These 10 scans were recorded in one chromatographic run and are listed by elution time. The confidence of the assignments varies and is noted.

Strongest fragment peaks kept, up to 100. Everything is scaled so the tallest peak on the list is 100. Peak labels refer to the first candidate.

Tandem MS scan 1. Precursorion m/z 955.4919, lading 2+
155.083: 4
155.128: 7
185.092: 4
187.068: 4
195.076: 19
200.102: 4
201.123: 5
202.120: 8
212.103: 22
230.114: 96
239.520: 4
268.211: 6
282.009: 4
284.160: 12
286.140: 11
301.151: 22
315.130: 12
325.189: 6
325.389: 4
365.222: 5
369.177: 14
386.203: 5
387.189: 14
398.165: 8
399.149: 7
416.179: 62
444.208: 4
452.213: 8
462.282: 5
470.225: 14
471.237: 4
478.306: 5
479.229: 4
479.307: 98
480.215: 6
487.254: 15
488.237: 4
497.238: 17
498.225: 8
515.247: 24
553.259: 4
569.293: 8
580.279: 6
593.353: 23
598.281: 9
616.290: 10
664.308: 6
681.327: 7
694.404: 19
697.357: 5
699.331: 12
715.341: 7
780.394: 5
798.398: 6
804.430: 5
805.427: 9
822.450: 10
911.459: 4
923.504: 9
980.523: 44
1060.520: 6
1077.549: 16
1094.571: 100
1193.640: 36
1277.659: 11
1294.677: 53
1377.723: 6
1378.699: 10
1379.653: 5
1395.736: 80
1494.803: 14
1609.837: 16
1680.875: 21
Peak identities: 155.128 -> y1 +K[Label:13C(6)15N(2)] | 268.211 -> y2 +I | 479.307 -> y4 +PN | 593.353 -> y5 +N | 694.404 -> y6 +T | 822.450 -> y7 +Q | 923.504 -> y8 +T | 980.523 -> y9 +G | 1094.571 -> y10 +N | 1193.640 -> y11 +V | 1294.677 -> y12 +T | 1395.736 -> y13 +T | 1494.803 -> y14 +V | 1609.837 -> y15 +D | 805.427 -> y15++ | 1680.875 -> y16 +A | 230.114 -> b2 +TQ | 301.151 -> b3 +A | 416.179 -> b4 +D | 515.247 -> b5 +V | 616.290 -> b6 +T | 365.222 -> y3-NH3 | 462.282 -> y4-NH3 | 1077.549 -> y10-NH3 | 1277.659 -> y12-NH3 | 1377.723 -> y13-H2O | 1378.699 -> y13-NH3 | 212.103 -> b2-H2O | 398.165 -> b4-H2O | 399.149 -> b4-NH3 | 497.238 -> b5-H2O | 498.225 -> b5-NH3 | 598.281 -> b6-H2O | 699.331 -> b7-H2O | 798.398 -> b8-H2O | 202.120 -> a2 | 487.254 -> a5 | 200.102 -> internal-QA | 201.123 -> internal-VT | 286.140 -> internal-ADV | 315.130 -> internal-QAD | 325.189 -> internal-PNI | 387.189 -> internal-ADVT
Sequence: TQADVTTVNGTQTNPNIK[Label:13C(6)15N(2)], probability 0.99
Formula: C72[13C]6H132N22[15N]2O31
Source protein: Cytoskeleton-associated protein 2-like (CKAP2L, Q8IYA6)

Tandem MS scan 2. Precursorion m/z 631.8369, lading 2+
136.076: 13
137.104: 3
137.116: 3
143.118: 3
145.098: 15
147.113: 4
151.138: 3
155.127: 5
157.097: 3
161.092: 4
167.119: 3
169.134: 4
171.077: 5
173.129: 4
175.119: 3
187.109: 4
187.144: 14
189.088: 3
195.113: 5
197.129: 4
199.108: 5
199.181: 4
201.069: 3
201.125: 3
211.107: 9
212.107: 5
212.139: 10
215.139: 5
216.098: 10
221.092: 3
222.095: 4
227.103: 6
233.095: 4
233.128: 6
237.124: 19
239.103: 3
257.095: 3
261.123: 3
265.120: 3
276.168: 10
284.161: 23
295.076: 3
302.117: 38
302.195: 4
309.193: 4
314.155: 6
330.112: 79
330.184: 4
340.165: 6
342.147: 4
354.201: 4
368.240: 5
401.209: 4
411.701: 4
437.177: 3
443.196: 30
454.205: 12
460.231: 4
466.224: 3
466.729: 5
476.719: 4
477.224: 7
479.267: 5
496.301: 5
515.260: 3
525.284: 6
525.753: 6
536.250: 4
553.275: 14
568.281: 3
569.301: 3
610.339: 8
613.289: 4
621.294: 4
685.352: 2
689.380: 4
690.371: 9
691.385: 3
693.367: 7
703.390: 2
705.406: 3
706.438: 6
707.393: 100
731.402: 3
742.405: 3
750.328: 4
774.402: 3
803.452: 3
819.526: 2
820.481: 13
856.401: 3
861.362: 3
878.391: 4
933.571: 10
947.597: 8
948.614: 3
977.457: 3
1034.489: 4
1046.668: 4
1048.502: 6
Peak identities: 155.127 -> y1 +K[+8.0142] | 368.240 -> y3 +NV | 496.301 -> y4 +Q | 610.339 -> y5 +N | 707.393 -> y6 +P | 354.201 -> y6++ | 820.481 -> y7 +I | 933.571 -> y8 +L | 330.112 -> b2 +TC[+125.0477] | 443.196 -> b3 +L | 137.116 -> y1-H2O | 479.267 -> y4-NH3 | 690.371 -> y6-NH3 | 803.452 -> y7-NH3 | 302.117 -> a2 | 314.155 -> internal-C[+125.0477]L-CO | 340.165 -> internal-PNQ | 342.147 -> internal-C[+125.0477]L | 454.205 -> internal-PNQN | 553.275 -> internal-PNQNV
Sequence: TC[+125.0477]LIPNQNVK[+8.0142], probability 0.90
Source protein: Chondroitin sulfate synthase 1 (CHSY1, Q86X52)

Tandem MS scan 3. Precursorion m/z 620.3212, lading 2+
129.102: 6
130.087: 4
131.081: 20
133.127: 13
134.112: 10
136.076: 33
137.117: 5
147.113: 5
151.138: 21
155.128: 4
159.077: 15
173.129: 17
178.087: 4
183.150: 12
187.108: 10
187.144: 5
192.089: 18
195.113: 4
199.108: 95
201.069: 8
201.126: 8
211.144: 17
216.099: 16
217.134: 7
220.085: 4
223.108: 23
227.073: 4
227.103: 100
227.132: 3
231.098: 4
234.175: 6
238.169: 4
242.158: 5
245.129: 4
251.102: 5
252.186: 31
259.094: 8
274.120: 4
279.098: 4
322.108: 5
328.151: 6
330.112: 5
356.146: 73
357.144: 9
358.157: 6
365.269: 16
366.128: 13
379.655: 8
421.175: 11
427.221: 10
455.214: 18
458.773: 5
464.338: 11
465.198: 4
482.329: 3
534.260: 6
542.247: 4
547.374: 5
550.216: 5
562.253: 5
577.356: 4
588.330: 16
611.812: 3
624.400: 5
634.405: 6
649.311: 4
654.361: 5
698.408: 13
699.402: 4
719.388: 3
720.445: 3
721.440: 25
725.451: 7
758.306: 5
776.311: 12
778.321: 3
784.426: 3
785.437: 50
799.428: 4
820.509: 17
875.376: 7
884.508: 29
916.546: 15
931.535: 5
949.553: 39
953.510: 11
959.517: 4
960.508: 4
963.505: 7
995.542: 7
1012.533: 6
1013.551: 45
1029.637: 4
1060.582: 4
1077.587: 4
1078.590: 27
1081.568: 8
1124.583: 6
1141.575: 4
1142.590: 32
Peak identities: 151.138 -> y1 +K[+4.0251] | 482.329 -> y4 +AFL | 624.400 -> y6 +AA | 725.451 -> y7 +T | 953.510 -> y8 +C[+125.0477] | 1081.568 -> y10 +GA | 159.077 -> b2 +SA | 216.099 -> b3 +G | 133.127 -> y1-H2O | 134.112 -> y1-NH3 | 131.081 -> a2 | 611.812 -> p-NH3++
Sequence: SAGAC[+125.0477]TAAAFLK[+4.0251], probability 0.85
Source protein: Cytosol aminopeptidase (LAP3, P28838)

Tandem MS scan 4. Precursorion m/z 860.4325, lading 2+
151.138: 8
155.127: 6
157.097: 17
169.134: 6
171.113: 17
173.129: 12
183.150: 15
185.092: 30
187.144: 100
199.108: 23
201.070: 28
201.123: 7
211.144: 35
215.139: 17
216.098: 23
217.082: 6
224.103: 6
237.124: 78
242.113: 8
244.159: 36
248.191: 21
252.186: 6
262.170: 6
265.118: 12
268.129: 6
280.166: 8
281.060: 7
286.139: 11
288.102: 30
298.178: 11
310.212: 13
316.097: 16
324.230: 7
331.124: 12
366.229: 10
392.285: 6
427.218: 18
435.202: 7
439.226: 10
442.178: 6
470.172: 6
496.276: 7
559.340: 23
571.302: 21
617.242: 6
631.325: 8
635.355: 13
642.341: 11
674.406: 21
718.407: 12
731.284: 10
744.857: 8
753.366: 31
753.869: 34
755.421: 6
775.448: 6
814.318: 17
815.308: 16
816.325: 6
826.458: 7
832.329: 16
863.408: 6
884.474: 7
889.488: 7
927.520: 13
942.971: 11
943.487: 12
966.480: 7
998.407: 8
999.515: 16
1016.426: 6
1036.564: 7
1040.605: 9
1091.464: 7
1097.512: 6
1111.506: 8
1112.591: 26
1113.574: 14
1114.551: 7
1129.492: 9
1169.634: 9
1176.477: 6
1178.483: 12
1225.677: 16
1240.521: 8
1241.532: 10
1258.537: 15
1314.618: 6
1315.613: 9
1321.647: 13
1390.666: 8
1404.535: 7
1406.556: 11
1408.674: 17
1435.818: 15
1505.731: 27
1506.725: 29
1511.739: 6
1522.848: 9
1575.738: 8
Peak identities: 248.191 -> y2 +K[+4.0251]P | 674.406 -> y6 | 775.448 -> y7 +T | 889.488 -> y8 +N | 1036.564 -> y9 +F | 1321.647 -> y11 +GC[+125.0477] | 1408.674 -> y12 +S | 1505.731 -> y13 +P | 753.366 -> y13++ | 215.139 -> b2 +TL | 559.340 -> y5-H2O | 1390.666 -> y12-H2O | 744.857 -> y13-NH3++ | 187.144 -> a2 | 224.103 -> internal-PSG-H2O | 242.113 -> internal-PSG | 268.129 -> internal-TPS-H2O | 280.166 -> internal-LPS-H2O | 286.139 -> internal-TPS | 298.178 -> internal-LPS | 427.218 -> internal-PSIE | 470.172 -> internal-PSGC[+125.0477] | 617.242 -> internal-PSGC[+125.0477]F | 731.284 -> internal-PSGC[+125.0477]FN | 753.869 -> y13++ 13C | 1506.725 -> y13 13C
Sequence: TLPSGC[+125.0477]FNTPSIEK[+4.0251]P, probability 0.90
Source protein: Laminin subunit gamma-1 (LAMC1, P11047)

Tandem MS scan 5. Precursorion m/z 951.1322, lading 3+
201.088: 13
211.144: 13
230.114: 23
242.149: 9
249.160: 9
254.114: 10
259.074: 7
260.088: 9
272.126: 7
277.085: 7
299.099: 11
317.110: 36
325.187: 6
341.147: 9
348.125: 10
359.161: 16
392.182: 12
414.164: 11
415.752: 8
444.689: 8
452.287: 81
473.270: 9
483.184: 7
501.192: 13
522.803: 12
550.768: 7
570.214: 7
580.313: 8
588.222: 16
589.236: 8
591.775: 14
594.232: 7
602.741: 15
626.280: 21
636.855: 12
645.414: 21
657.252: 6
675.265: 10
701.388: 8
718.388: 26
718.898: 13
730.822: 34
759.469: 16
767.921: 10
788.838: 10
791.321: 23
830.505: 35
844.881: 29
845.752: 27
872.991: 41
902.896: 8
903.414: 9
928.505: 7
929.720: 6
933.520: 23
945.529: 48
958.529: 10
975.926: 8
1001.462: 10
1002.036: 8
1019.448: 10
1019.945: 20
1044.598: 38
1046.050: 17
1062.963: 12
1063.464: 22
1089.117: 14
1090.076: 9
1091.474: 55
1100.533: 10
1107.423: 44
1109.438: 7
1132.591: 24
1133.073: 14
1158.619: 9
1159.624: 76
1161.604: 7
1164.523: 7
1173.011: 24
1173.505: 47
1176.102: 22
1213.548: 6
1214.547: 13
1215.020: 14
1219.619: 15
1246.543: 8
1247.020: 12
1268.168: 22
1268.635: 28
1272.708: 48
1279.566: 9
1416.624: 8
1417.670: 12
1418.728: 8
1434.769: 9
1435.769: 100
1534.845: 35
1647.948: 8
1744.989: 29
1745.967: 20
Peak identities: 242.149 -> y2 +GR[Label:13C(6)15N(4)] | 452.287 -> y4 +PL | 645.414 -> y6 +GK[Label:13C(6)15N(2)] | 759.469 -> y7 +N | 830.505 -> y8 +A | 415.752 -> y8++ | 945.529 -> y9 +D | 473.270 -> y9++ | 1044.598 -> y10 +V | 522.803 -> y10++ | 1159.624 -> y11 +D | 580.313 -> y11++ | 1272.708 -> y12 +L | 636.855 -> y12++ | 1435.769 -> y13 +Y | 718.388 -> y13++ | 1534.845 -> y14 +V | 767.921 -> y14++ | 1647.948 -> y15 +L | 1744.989 -> y16 +P | 872.991 -> y16++ | 958.529 -> y18++ +GN | 1002.036 -> y19++ +S | 1132.591 -> y22++ +SSS | 1176.102 -> y23++ +S | 1219.619 -> y24++ +S | 1268.168 -> y25++ +P | 317.110 -> b4 | 414.164 -> b5 +P | 501.192 -> b6 +S | 588.222 -> b7 +S | 675.265 -> b8 +S | 1107.423 -> b13 | 1416.624 -> b16 +PLV | 928.505 -> y9-NH3 | 1418.728 -> y13-NH3 | 299.099 -> b4-H2O | 483.184 -> b6-H2O | 570.214 -> b7-H2O | 657.252 -> b8-H2O | 211.144 -> internal-PL | 254.114 -> internal-PSS-H2O | 260.088 -> internal-SGD | 272.126 -> internal-PSS | 325.187 -> internal-NPL | 392.182 -> internal-YLD | 701.388 -> internal-PLVYLD
Sequence: GSGDPSSSSSSGNPLVYLDVDANGK[Label:13C(6)15N(2)]PLGR[Label:13C(6)15N(4)], probability 0.99
Formula: C106[13C]12H189N29[15N]6O46
Source protein: Peptidyl-prolyl cis-trans isomerase F, mitochondrial (PPIF, P30405)

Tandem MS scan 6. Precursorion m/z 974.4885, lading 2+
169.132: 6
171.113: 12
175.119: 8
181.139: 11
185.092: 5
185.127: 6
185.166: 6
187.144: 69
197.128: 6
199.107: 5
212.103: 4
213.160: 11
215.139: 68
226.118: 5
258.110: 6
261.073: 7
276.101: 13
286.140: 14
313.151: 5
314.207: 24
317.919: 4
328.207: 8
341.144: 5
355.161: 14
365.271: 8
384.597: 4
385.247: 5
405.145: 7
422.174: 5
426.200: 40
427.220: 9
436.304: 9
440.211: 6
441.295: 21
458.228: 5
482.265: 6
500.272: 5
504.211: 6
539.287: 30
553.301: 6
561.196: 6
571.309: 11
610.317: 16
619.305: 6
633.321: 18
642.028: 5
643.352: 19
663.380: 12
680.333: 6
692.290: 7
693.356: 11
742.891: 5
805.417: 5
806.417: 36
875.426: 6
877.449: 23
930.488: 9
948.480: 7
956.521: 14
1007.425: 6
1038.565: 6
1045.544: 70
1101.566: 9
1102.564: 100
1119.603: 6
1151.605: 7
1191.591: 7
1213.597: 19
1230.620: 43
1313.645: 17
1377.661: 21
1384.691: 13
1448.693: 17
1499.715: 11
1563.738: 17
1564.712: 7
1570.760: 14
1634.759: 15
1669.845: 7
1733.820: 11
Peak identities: 181.139 -> y1 +R[Label:13C(6)] | 328.207 -> y2 +F | 441.295 -> y3 +L | 643.352 -> y5 +SD | 806.417 -> y6 +Y | 877.449 -> y7 +A | 948.480 -> y8 +A | 1045.544 -> y9 +P | 1102.564 -> y10 +G | 1230.620 -> y11 +Q | 1377.661 -> y12 +M[Oxidation] | 1448.693 -> y13 +A | 1563.738 -> y14 +D | 1634.759 -> y15 +A | 1733.820 -> y16 +V | 215.139 -> b2 +TI | 314.207 -> b3 +V | 385.247 -> b4 +A | 500.272 -> b5 +D | 571.309 -> b6 +A | 539.287 -> y4-NH3 | 930.488 -> y8-H2O | 1213.597 -> y11-NH3 | 680.333 -> y12-H2O++ | 1384.691 -> y13-CH4SO | 1499.715 -> y14-CH4SO | 1570.760 -> y15-CH4SO | 197.128 -> b2-H2O | 482.265 -> b5-H2O | 553.301 -> b6-H2O | 187.144 -> a2 | 171.113 -> internal-VA | 185.166 -> internal-IV-CO | 213.160 -> internal-IV | 226.118 -> internal-GPA | 258.110 -> internal-ADA | 276.101 -> internal-M[Oxidation]Q | 286.140 -> internal-VAD | 405.145 -> internal-ADAM[Oxidation]
Sequence: TIVADAM[Oxidation]QGPAAYSDLFR[Label:13C(6)], probability 0.99
Formula: C79[13C]6H132N22O28S
Source protein: E3 ubiquitin-protein ligase RNF213 (RNF213, Q63HN8)

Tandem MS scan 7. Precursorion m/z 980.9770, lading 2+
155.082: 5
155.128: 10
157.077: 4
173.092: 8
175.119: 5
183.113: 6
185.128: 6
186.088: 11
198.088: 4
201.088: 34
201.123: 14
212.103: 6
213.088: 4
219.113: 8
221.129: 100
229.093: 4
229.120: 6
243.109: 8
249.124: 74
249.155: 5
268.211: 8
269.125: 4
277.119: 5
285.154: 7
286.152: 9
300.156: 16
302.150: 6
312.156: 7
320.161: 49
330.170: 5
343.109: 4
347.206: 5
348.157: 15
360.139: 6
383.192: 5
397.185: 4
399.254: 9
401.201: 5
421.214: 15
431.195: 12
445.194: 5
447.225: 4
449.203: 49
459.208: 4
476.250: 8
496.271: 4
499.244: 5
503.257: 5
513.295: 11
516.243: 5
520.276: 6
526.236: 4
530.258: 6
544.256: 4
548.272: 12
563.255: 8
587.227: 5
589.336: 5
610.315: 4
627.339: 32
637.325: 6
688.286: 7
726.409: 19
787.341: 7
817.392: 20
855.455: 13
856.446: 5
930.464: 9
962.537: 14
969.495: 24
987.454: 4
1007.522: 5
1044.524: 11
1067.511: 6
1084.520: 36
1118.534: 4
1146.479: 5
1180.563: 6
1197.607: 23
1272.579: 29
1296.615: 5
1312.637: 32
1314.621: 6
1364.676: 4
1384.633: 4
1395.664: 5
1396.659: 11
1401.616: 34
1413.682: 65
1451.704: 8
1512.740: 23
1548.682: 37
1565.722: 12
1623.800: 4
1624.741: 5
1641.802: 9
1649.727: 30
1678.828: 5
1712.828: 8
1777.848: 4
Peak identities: 155.128 -> y1 +K[Label:13C(6)15N(2)] | 268.211 -> y2 +L | 399.254 -> y3 +M | 513.295 -> y4 +N | 627.339 -> y5 +N | 726.409 -> y6 +V | 855.455 -> y7 +E | 969.495 -> y8 +N | 1084.520 -> y9 +D | 1197.607 -> y10 +L | 1312.637 -> y11 +D | 1413.682 -> y12 +T | 1512.740 -> y13 +V | 1641.802 -> y14 +E | 1712.828 -> y15 +A | 249.124 -> b2 +TF | 320.161 -> b3 +A | 449.203 -> b4 +E | 548.272 -> b5 +V | 496.271 -> y4-NH3 | 610.315 -> y5-NH3 | 476.250 -> y8-H2O++ | 1395.664 -> y12-H2O | 1396.659 -> y12-NH3 | 302.150 -> b3-H2O | 431.195 -> b4-H2O | 530.258 -> b5-H2O | 221.129 -> a2 | 520.276 -> a5 | 173.092 -> internal-AE-CO | 183.113 -> internal-VT-H2O | 201.088 -> internal-AE | 201.123 -> internal-VT | 219.113 -> internal-FA | 229.093 -> internal-NN | 229.120 -> internal-EV | 300.156 -> internal-AEV | 348.157 -> internal-FAE | 401.201 -> internal-AEVT | 445.194 -> internal-EVTD | 447.225 -> internal-FAEV
Sequence: TFAEVTDLDNEVNNMLK[Label:13C(6)15N(2)], probability 0.99
Formula: C77[13C]6H133N19[15N]2O31S
Source protein: Laminin subunit gamma-1 (LAMC1, P11047)

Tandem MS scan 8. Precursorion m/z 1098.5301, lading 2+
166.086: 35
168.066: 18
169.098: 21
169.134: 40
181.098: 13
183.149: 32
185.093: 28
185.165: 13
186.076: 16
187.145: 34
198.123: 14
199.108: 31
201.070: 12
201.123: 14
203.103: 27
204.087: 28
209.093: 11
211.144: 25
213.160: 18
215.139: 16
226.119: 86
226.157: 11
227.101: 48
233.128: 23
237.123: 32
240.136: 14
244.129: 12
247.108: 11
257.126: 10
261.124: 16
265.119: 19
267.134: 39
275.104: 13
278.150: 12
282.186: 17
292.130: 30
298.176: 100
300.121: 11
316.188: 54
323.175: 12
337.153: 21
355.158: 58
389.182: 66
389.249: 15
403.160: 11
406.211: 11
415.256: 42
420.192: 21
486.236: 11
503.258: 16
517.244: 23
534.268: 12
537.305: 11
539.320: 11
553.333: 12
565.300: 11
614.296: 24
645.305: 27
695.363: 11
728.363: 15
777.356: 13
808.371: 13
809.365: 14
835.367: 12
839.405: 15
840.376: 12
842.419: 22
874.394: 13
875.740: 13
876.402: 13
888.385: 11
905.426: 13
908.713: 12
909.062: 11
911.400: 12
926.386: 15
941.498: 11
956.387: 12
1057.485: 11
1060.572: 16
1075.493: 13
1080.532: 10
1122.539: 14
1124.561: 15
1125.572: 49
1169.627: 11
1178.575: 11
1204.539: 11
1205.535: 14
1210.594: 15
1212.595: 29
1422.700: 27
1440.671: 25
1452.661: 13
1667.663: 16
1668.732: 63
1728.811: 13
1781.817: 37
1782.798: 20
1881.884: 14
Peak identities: 695.363 -> y6 | 842.419 -> y7 +F | 941.498 -> y8 +V | 1125.572 -> y10 +PS | 1212.595 -> y11 +S | 1440.671 -> y12 +C[+125.0477] | 1668.732 -> y13 +C[+125.0477] | 1781.817 -> y14 +I | 203.103 -> b2 +TT | 316.188 -> b3 +I | 415.256 -> b4 +V | 185.093 -> b2-H2O | 298.176 -> b3-H2O
Sequence: TTIVIC[+125.0477]C[+125.0477]SPSVFNEAETK[+4.0251], probability 0.90
Source protein: Kinesin heavy chain isoform 5C (KIF5C, O60282)

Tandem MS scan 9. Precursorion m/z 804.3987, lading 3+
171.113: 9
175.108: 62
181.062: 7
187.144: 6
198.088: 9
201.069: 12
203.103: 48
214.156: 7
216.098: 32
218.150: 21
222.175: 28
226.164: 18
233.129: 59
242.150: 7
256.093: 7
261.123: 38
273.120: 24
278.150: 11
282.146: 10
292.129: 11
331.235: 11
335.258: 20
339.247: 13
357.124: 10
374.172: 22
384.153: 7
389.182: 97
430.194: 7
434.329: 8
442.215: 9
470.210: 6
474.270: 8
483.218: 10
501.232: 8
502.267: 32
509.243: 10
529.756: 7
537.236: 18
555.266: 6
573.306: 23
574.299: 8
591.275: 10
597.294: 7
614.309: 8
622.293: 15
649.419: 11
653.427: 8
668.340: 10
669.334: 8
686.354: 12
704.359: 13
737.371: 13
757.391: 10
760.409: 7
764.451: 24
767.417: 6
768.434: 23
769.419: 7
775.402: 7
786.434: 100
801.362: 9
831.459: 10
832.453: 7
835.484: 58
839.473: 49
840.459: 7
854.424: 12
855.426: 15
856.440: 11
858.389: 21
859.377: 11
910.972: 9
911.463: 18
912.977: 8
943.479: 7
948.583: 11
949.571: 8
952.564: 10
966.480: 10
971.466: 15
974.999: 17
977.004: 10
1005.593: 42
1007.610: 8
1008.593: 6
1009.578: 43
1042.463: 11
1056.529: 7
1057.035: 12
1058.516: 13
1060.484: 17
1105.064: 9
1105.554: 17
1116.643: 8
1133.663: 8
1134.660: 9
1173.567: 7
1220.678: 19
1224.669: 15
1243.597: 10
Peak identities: -
Sequence: not identified

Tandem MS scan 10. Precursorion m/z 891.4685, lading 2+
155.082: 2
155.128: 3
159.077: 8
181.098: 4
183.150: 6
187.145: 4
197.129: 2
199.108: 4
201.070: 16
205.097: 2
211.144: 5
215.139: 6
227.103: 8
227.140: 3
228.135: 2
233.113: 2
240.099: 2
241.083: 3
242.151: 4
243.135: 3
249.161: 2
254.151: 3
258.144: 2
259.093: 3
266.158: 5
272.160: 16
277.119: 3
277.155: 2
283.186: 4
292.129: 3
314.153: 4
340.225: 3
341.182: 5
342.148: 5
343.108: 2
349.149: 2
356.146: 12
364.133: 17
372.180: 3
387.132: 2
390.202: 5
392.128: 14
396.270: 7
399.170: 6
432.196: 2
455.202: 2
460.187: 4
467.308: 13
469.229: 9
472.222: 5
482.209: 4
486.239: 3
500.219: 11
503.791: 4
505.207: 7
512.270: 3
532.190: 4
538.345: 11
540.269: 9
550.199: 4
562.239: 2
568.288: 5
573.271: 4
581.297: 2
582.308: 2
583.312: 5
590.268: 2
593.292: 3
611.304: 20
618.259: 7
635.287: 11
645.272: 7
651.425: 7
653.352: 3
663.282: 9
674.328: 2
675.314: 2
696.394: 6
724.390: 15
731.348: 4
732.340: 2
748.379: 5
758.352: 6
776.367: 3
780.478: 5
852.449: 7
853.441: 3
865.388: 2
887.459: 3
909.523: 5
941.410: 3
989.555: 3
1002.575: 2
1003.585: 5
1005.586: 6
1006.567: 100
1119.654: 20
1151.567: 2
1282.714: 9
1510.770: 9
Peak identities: 155.128 -> y1 +K[+8.0142] | 283.186 -> y2 +Q | 396.270 -> y3 +L | 467.308 -> y4 +A | 538.345 -> y5 +A | 651.425 -> y6 +L | 780.478 -> y7 +E | 909.523 -> y8 +E | 1006.567 -> y9 +P | 503.791 -> y9++ | 1119.654 -> y10 +L | 1282.714 -> y11 +Y | 1510.770 -> y12 +C[+125.0477] | 159.077 -> b2 +TG | 272.160 -> b3 +L | 500.219 -> b4 +C[+125.0477] | 663.282 -> b5 +Y | 776.367 -> b6 +L | 266.158 -> y2-NH3 | 254.151 -> b3-H2O | 482.209 -> b4-H2O | 645.272 -> b5-H2O | 758.352 -> b6-H2O | 472.222 -> a4 | 635.287 -> a5 | 183.150 -> internal-LP-CO | 199.108 -> internal-PE-CO | 211.144 -> internal-LP | 215.139 -> internal-EL-CO | 227.103 -> internal-PE | 241.083 -> internal-EE-H2O | 242.151 -> internal-LQ | 243.135 -> internal-EL | 249.161 -> internal-YL-CO | 259.093 -> internal-EE | 277.155 -> internal-YL | 314.153 -> internal-LC[+125.0477]-CO | 342.148 -> internal-LC[+125.0477] | 356.146 -> internal-PEE | 364.133 -> internal-C[+125.0477]Y-CO | 372.180 -> internal-EEL | 392.128 -> internal-C[+125.0477]Y | 399.170 -> internal-GLC[+125.0477] | 469.229 -> internal-LPEE | 540.269 -> internal-PEELA | 611.304 -> internal-PEELAA
Sequence: TGLC[+125.0477]YLPEELAALQK[+8.0142], probability 0.90
Source protein: Protein flightless-1 homolog (FLII, Q13045)

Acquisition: Taxonomy: Homo sapiens. The study asks how cells tolerate RNA damage caused by the chemotherapeutic nucleoside analogue azacytidine, and identifies RNF25 as a resistance factor and GCN1/GCN2 as mediators of the integrated stress response. Triple-SILAC-labelled HAP1 cells of different genotypes (control AAVS, RNF25, GCN1 or GCN2 knockout) were treated with cytidine or azacytidine for 4 hours. Labels were pooled, and ubiquitylome (diGly) and phosphoproteome enrichments were analysed. SILAC HAP1 lysates (RIPA, 500 mM NaCl, sonication) pooled 1:1:1, acetone precipitated, trypsin digested; diGly antibody or TiO2 enrichment, SCX fractionation, StageTips; nanoLC C18 55 cm, DDA top15 HCD on Orbitrap. Sample conditions: strain: HAP1; material: cells; dose: 5 µM; time: 4 hours; extract: diGly (ubiquitin remnant) peptide enrichment. The protease used was trypsin. Peptides were fragmented with HCD and the spectra were recorded on Q Exactive Plus.